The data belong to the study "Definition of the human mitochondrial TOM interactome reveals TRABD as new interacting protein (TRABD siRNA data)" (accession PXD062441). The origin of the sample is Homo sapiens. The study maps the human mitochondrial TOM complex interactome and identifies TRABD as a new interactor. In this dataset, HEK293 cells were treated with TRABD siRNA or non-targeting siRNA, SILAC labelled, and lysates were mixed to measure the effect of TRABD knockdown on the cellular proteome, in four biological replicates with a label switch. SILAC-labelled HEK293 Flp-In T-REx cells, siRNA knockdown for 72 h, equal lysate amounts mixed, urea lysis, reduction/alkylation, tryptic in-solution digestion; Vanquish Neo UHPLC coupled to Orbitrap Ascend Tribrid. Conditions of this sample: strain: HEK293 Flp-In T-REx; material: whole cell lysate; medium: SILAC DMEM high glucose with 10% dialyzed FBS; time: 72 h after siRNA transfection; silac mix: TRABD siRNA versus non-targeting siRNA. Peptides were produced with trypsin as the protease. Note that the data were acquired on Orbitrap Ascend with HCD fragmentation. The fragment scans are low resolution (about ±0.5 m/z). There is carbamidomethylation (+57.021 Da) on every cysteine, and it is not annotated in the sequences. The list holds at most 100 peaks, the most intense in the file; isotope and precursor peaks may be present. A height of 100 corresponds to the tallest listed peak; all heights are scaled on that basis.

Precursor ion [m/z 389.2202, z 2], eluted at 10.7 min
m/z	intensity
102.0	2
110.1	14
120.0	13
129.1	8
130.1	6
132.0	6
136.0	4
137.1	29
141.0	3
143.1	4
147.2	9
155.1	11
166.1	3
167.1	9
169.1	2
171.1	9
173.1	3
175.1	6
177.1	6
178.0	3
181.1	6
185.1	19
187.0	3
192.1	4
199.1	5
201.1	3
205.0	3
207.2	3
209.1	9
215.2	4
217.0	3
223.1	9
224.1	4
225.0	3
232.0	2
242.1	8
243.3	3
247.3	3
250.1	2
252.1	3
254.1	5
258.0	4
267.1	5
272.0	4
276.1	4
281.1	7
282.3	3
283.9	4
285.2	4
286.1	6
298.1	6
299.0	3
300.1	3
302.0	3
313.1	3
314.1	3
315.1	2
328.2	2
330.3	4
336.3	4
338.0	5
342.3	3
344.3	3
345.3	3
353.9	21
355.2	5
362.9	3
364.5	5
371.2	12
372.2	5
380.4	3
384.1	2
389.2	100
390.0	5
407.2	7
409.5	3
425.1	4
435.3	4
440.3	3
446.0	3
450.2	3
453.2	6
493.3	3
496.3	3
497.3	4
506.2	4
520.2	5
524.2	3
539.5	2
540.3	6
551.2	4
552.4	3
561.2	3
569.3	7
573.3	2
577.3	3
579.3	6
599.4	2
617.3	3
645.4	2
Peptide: AHESVVK(+8)
Estimated probability: 99%
Modified residues: a heavy SILAC label on K7
Monoisotopic mass: 776.4272 Da
Precursor mass error: -1.7 ppm
Share of listed intensity explained: 20%
Bonds covered: 6 of 6
Species: Homo sapiens
Neutral mass: 776.426 Da
Matched peaks:
mz,ion
155.1,y1
254.1,y2
440.3,y4
569.3,y5
353.9,y6++
209.1,b2
338.0,b3
425.1,b4
524.2,b5
137.1,y1-H2O
181.1,a2
380.4,prec-H2O++
110.1,Imm-H